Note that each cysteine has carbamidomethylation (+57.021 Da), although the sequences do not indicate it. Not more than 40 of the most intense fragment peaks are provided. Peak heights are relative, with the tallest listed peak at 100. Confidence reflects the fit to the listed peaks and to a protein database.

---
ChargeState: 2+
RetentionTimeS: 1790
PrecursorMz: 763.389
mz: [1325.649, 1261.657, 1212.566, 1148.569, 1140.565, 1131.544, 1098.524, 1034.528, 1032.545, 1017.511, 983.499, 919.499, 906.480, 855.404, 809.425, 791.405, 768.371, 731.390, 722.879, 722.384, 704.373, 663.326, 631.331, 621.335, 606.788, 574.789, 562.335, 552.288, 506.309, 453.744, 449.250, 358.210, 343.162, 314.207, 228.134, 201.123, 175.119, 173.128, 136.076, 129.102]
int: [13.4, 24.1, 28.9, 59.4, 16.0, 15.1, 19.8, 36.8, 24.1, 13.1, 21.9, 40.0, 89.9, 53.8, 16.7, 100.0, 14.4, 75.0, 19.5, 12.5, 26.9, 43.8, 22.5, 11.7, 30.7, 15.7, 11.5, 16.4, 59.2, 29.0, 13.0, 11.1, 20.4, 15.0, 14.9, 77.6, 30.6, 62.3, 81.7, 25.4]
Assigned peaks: {"y1": 175.119, "y4": 506.309, "y5": 621.335, "y6": 768.371, "y7": 855.404, "y8": 983.499, "y9": 1098.524, "y10": 1212.566, "y10^2": 606.788, "y11": 1325.649, "y11^2": 663.326, "b2": 201.123, "b3": 314.207, "y6-64": 704.373, "y7-64": 791.405, "y8-64": 919.499, "y9-64": 1034.528, "y10-64": 1148.569, "y10-64^2": 574.789, "y11-64^2": 631.331, "a2": 173.128, "precursor-64^2": 731.390, "int. LND": 343.162}
Best match: SLLNDKSM(ox)DAFIR - firm, 99%
Mods: oxidation on M8
Calculated mass: 1524.7606 Da
Matched intensity: 67%
Neutral mass: 1524.763 Da
Order taken from the database: S1-L2, A10-I12
Likely interfering peptide: VSYPITHIDNIQPGSIGHNPK (3+), giving y3 358.210, y5 552.288, y8 809.425, y9 906.480, b10 1140.565, y12 1261.657

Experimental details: Origin (species): Flavobacterium johnsoniae UW101. The sample: strain: UW101; extract: SDS-PAGE gel bands, trypsin digest. Proteins were subjected to digestion with trypsin. Instrument | Orbitrap Fusion Lumos.